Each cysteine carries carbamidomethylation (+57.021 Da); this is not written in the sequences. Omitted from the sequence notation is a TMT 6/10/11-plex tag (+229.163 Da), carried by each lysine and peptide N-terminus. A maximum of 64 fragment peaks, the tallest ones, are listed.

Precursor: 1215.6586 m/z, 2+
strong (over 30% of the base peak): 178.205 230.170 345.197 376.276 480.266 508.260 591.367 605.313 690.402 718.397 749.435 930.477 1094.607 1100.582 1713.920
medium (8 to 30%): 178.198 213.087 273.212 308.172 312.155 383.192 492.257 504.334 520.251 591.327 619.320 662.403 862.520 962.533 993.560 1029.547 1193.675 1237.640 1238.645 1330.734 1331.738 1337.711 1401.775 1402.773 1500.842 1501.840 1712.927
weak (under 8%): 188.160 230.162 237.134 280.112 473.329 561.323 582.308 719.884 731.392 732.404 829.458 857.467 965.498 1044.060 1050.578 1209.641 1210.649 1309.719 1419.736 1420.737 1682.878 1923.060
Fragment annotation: internal PD at 213.087 | cleaved tag at 230.170 | internal HV at 237.134 | internal VAH at 308.172 | internal PDV at 312.155 | b1+ at 345.197 | y1+ at 376.276 | internal PDVA at 383.192 | a2+ at 480.266 | y2+ at 504.334 | b2+ at 508.260 | internal PDVAH at 520.251 | y3+ at 591.367 | b3+ at 605.313 | b9++ at 619.320 | y4+ at 662.403 | a4+ at 690.402 | b4+ at 718.397 | y5-NH3+ at 732.404 | y5+ at 749.435 | y6+ at 862.520 | b6+ at 930.477 | y7+ at 993.560 | b7+ at 1029.547 | y8+ at 1094.607 | b8+ at 1100.582 | y9+ at 1193.675 | a9+ at 1209.641 | a9+ iso1 at 1210.649 | b9+ at 1237.640 | b9+ iso1 at 1238.645 | y10+ at 1330.734 | y10+ iso1 at 1331.738 | y11+ at 1401.775 | b11-H2O+ at 1419.736 | b11-H2O+ iso1 at 1420.737 | y12+ at 1500.842 | y12+ iso1 at 1501.840 | y14+ at 1712.927 | y16+ at 1923.060
Candidates:
1. DYPLPDVAHVTMLSASQK, probability 0.99
Modified residues: only the fixed ones | Chemical formula: C103[13C]8H178N24[15N]2O32S | Error: -0.2 ppm | Backbone bonds with an ion: 16 of 17 | From protein: Cytochrome c oxidase subunit 4 isoform 1, mitochondrial (Cox4i1, P19783) | Species: Mus musculus | Order not fixed by the main ion series: P5-D6

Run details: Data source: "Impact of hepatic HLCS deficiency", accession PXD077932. Species sampled: Mus musculus. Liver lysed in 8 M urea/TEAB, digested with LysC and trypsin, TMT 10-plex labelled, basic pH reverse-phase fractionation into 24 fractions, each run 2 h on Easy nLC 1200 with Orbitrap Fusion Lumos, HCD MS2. Conditions of this sample: run type: fraction series; material: liver; genotype: Hlcs floxed; time: 24 h fasted; tmt mix: eGFP-injected control and iCre-injected Hlcs liver knockout; fraction: 7. Proteolytic enzyme: trypsin. Mass spectrometer Orbitrap Fusion Lumos, fragmentation HCD.